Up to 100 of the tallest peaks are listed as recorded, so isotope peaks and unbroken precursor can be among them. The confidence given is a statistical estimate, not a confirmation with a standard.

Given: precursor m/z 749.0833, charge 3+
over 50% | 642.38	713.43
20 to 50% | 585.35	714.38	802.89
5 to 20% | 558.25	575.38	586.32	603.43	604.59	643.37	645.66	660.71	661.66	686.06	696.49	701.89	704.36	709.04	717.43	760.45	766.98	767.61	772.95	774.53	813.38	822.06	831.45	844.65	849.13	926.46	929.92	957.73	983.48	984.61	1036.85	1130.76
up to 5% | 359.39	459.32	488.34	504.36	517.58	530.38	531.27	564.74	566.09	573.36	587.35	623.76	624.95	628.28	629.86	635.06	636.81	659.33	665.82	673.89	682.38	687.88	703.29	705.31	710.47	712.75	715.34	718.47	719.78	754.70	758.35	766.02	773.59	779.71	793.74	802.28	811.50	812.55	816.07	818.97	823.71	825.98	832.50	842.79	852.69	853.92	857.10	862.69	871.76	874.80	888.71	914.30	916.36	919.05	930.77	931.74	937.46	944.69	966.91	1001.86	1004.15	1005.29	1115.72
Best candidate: DKFIVGLALSAFGNVAGPELAR (99%)
PTMs: none | Calculated mass: 2244.2267 Da | Error: +0.6 ppm | Matched intensity: 51% | Bond coverage: 13 of 21 | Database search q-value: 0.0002 | Observed mass: 2244.228 Da | Residues whose order the peaks leave open: D1-I4, G6-L7, S10-A11, E19-R22
Fragment annotation:
mz,ion
488.34,y(4)+
504.36,b(4)+
585.35,y(5)+
603.43,b(5)+
642.38,y(6)+
643.37,y(6)+ isotope
660.71,b(13)++
696.49,y(7)-NH3+
713.43,y(7)+
714.38,y(7)+ isotope
717.43,b(14)++
766.98,b(15)++
773.59,b(7)+
802.89,b(16)++
812.55,y(8)+
844.65,b(8)+
926.46,y(9)+
957.73,b(9)+
983.48,y(10)+
1115.72,b(11)+

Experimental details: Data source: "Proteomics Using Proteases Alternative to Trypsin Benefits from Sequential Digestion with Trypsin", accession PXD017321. The biological material was derived from Schizosaccharomyces pombe OY26. Experimental condition: strain: oy26; material: whole cell lysate; extract: in-gel digest with AspN. The protein sample was treated with Asp-N for digestion. Spectra from LTQ Orbitrap Elite, fragmentation method CID. MS2 resolution: low (0.5 m/z tolerance).